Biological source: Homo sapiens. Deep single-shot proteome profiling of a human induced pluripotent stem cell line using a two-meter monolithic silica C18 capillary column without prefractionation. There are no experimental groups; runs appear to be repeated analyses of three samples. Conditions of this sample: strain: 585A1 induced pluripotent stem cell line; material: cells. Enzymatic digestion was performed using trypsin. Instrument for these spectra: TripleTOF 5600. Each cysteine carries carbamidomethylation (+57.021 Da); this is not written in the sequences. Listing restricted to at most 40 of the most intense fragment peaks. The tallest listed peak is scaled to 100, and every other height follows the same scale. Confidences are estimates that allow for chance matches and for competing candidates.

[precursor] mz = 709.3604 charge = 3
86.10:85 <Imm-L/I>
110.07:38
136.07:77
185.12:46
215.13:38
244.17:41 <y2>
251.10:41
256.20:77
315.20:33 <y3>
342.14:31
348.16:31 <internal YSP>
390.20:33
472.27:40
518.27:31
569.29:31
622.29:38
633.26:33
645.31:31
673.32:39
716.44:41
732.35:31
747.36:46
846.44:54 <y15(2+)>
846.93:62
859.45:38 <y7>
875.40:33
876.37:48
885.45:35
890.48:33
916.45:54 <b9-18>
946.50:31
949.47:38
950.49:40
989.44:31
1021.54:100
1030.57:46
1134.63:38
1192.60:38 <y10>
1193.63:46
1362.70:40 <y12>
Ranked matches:
* LAYSPTMGLYLGIYMHAPK, probability 0.90
Modifications: none
Monoisotopic mass: 2125.0740 Da
Precursor mass error: -6.9 ppm
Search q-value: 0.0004
Protein match: Nuclear pore complex protein Nup160 (NUP160, Q12769)
Protein positions: 346-364
Organism: Homo sapiens
Order not shown by the fragments: L1-S4, P5-M7, G8-L9, Y10-G12, I13-H16, P18-K19